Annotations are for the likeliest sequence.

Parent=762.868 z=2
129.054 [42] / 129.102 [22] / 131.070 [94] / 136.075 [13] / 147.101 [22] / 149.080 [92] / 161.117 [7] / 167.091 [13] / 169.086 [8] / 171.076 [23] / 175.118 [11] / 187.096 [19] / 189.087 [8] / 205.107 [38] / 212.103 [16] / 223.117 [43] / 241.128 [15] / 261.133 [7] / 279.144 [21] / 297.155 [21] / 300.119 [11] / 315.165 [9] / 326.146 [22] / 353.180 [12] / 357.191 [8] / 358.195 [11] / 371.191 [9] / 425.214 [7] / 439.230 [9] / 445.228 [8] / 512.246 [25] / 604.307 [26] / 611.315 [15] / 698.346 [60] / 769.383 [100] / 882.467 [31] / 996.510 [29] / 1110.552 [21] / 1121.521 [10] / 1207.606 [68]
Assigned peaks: {"175.118": "y1 +R", "425.214": "y3 +SY", "512.246": "y4 +S", "611.315": "y5 +V", "698.346": "y6 +S", "769.383": "y7 +A", "882.467": "y8 +L", "996.510": "y9 +N", "1110.552": "y10 +N", "1207.606": "y11 +P", "604.307": "y11(2+)", "189.087": "b2 +ST", "171.076": "b2-H2O", "300.119": "b3-H2O", "212.103": "int PN", "326.146": "int PNN", "439.230": "int PNNL", "136.075": "Y immonium"}
Match: STEPNNLASVSSYR
How sure: almost certain
Modified residues: none
Intensity explained: 48%
Bond coverage: 11 of 13
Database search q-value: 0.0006
Precursor neutral mass: 1523.721 Da
Cleavage: one end was not made by the enzyme

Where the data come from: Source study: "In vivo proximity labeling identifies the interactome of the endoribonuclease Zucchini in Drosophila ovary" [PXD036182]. The sample was prepared from Drosophila melanogaster. Sample conditions: material: ovary; genotype: transgenic Zucchini-TurboID; treatment: bait: Zucchini-TurboID; extract: streptavidin-enriched biotinylated peptides. Digested with trypsin. Precursors were fragmented using HCD; instrument: Orbitrap Eclipse.